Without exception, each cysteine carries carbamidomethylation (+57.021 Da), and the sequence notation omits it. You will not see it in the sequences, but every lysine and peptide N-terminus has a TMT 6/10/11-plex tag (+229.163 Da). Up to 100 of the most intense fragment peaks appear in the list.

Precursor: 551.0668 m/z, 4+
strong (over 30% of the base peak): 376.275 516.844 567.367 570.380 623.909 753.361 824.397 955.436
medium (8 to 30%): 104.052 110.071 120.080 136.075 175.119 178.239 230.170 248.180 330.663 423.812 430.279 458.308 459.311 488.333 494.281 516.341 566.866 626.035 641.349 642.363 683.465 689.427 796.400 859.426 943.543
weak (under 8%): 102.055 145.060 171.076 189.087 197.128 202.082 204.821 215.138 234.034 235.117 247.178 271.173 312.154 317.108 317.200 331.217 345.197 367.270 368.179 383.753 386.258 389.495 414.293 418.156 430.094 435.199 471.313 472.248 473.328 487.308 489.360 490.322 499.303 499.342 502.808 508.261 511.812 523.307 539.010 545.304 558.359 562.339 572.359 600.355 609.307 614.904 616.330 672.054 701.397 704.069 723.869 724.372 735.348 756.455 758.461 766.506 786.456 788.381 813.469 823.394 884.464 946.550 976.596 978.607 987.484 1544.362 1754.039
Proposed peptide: DYTSGAMLTGELKK (99%)
PTMs: only the fixed ones; Error: -0.0 ppm; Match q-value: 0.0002; Precursor neutral mass: 2200.238 Da; Order not shown by the fragments: S4-G5
Fragment assignments:
| m/z | ion |
|---|---|
| 102.055 | immonium E |
| 104.052 | immonium M |
| 136.075 | immonium Y |
| 145.060 | internal SG |
| 171.076 | internal TS-H2O |
| 189.087 | internal TS |
| 197.128 | internal LT-H2O |
| 215.138 | internal LT |
| 230.170 | intact tag |
| 317.200 | a1+ |
| 345.197 | b1+ |
| 367.270 | y2++ |
| 376.275 | y1+ |
| 423.812 | y3++ |
| 488.333 | y4++ |
| 508.261 | b2+ |
| 516.844 | y5++ |
| 558.359 | y6-H2O++ |
| 567.367 | y6++ |
| 609.307 | b3+ |
| 614.904 | y7-H2O++ |
| 623.909 | y7++ |
| 689.427 | y8++ |
| 735.348 | b5-H2O+ |
| 753.361 | b5+ |
| 796.400 | a6+ |
| 824.397 | b6+ |
| 955.436 | b7+ |

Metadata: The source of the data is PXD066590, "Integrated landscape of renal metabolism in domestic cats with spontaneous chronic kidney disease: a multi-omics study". The sample derives from Felis catus. Cleaved with trypsin. MS instrument: Orbitrap Fusion Lumos.